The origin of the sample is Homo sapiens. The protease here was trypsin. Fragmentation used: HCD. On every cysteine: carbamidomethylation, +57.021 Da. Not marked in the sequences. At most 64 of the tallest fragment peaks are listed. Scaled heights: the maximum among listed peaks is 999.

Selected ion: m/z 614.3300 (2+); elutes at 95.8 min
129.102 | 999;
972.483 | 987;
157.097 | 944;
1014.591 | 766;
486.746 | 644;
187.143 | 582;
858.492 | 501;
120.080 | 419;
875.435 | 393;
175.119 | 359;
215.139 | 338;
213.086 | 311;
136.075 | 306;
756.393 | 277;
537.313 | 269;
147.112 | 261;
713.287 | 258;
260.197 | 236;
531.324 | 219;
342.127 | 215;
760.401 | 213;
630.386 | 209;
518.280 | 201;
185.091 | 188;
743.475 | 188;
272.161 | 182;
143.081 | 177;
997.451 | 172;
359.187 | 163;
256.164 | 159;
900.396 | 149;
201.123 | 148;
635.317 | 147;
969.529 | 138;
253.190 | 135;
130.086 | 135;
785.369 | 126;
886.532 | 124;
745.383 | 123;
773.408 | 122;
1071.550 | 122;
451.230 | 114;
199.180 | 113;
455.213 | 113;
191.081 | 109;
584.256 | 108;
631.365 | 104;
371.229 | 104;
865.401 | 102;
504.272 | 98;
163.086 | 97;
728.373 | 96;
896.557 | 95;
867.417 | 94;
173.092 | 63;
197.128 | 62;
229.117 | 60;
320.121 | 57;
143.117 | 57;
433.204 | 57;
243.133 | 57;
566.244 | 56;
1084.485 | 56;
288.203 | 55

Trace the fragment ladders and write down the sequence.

The precursor at m/z 614.3300, charge 2+, has a neutral mass of 1226.645 Da.

The y series is read from the C-terminus and starts from water plus a proton (19.018):
y1 147.112: +128.094 = K
y2 260.197: +113.085 = L/I
y4 518.280: +258.083 = perhaps E + E
y5 631.365: +113.085 = L/I
y6 760.401: +129.036 = E
y7 875.435: +115.034 = D
y8 972.483: +97.048 = P
y9 1071.550: +99.067 = V
MH+ exceeds the last y ion by 156.10, corresponding to a gap that may be R, or G + V (this step gives no order)

b ions: N-terminus first, starting mass one proton (1.007):
b ion 157.097: +156.090 = a gap that may be R, or G + V (this step gives no order)
b ion 256.164: +99.067 = V

Putting the steps together: (156.090 Da)VPDEL(258.083 Da)LK. This is not a full sequence. Leu and Ile weigh the same, so both are written L.

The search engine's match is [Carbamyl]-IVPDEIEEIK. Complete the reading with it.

[Carbamyl]-I weighs 156.090, for the gap of 156.090.
EE weighs 258.085, for the gap of 258.083.
Peptide mass: 1226.639 Da (calculated).

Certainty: 90%
Matched peaks: a1 = 129.10, y1-NH3 = 130.09, y1 = 147.11, b1 = 157.10, b2 = 256.16, y2 = 260.20, internal PDE = 342.13, y3-H2O = 371.23, internal PDEI = 455.21, y8(2+) = 486.75, y4 = 518.28, internal PDEIE = 584.26, y5 = 631.37, y6 = 760.40, y7 = 875.44, y8 = 972.48, y9 = 1071.55